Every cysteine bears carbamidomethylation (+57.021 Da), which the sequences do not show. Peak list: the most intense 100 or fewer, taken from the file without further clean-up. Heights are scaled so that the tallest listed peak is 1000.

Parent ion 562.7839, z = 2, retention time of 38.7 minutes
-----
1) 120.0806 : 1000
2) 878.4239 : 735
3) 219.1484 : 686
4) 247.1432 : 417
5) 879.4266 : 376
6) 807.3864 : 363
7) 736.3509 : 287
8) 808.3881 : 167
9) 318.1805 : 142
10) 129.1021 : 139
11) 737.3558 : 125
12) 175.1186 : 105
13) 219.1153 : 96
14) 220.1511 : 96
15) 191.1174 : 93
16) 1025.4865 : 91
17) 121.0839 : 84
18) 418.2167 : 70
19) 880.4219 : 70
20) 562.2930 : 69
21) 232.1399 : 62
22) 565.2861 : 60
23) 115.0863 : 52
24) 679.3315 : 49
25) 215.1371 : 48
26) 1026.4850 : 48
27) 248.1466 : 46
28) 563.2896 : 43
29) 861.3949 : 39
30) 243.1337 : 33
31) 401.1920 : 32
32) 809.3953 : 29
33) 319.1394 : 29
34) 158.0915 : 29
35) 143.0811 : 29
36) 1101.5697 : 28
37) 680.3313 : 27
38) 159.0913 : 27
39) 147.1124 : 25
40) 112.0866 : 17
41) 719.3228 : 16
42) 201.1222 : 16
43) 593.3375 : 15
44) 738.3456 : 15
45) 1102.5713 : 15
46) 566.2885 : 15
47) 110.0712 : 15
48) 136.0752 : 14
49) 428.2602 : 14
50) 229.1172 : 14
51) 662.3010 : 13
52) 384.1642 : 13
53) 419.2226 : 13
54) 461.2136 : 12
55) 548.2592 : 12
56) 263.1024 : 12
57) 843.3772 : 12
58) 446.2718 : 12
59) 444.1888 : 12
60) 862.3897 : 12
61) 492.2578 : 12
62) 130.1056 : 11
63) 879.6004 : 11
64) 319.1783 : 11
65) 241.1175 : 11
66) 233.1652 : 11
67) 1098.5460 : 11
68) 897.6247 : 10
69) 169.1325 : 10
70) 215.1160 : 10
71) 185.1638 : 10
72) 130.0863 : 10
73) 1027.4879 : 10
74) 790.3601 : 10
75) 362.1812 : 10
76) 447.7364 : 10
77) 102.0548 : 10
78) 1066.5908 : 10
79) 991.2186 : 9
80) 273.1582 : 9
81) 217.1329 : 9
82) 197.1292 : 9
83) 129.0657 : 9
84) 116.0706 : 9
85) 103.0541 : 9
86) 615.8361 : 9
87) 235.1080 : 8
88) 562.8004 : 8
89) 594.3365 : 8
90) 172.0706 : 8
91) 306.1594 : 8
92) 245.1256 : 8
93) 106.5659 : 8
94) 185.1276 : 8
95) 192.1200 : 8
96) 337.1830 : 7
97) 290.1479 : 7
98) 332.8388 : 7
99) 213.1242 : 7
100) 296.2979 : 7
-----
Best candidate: VFAAGNFWGR 99%
PTMs: none
Calculated monoisotopic mass: 1123.5563 Da
Bonds covered: 9 of 9
Protein match: Ornithine aminotransferase, mitochondrial (OAT, P04181)
Measured neutral mass: 1123.553 Da
Stretches of unproven order: none
Labelled peaks: 112.0866 -> imm. R-NH3 | 115.0863 -> internal-AA-CO | 120.0806 -> imm. F | 121.0839 -> imm. F 13C | 129.0657 -> internal-AG | 143.0811 -> internal-AA | 158.0915 -> y1-NH3+ | 159.0913 -> imm. W | 172.0706 -> internal-GN | 175.1186 -> y1+ | 215.1160 -> y2-NH3+ | 219.1484 -> a2+ | 220.1511 -> a2+ 13C | 232.1399 -> y2+ | 247.1432 -> b2+ | 248.1466 -> b2+ 13C | 290.1479 -> internal-FAA | 318.1805 -> b3+ | 319.1394 -> internal-GNF | 401.1920 -> y3-NH3+ | 418.2167 -> y3+ | 419.2226 -> y3+ 13C | 548.2592 -> y4-NH3+ | 565.2861 -> y4+ | 566.2885 -> y4+ 13C | 662.3010 -> y5-NH3+ | 679.3315 -> y5+ | 680.3313 -> y5+ 13C | 719.3228 -> y6-NH3+ | 736.3509 -> y6+ | 737.3558 -> y6+ 13C | 790.3601 -> y7-NH3+ | 807.3864 -> y7+ | 808.3881 -> y7+ 13C | 809.3953 -> y7+ 13C2 | 861.3949 -> y8-NH3+ | 878.4239 -> y8+ | 879.4266 -> y8+ 13C | 880.4219 -> y8+ 13C2 | 1025.4865 -> y9+ | 1026.4850 -> y9+ 13C | 1027.4879 -> y9+ 13C2

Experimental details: Organism: Homo sapiens. Recorded for this sample: run type: fraction series; strain: HCCLM3; material: cells; health: hepatocellular carcinoma; method: Q Exactive, data-dependent LC-MS/MS. Fragmentation method: HCD.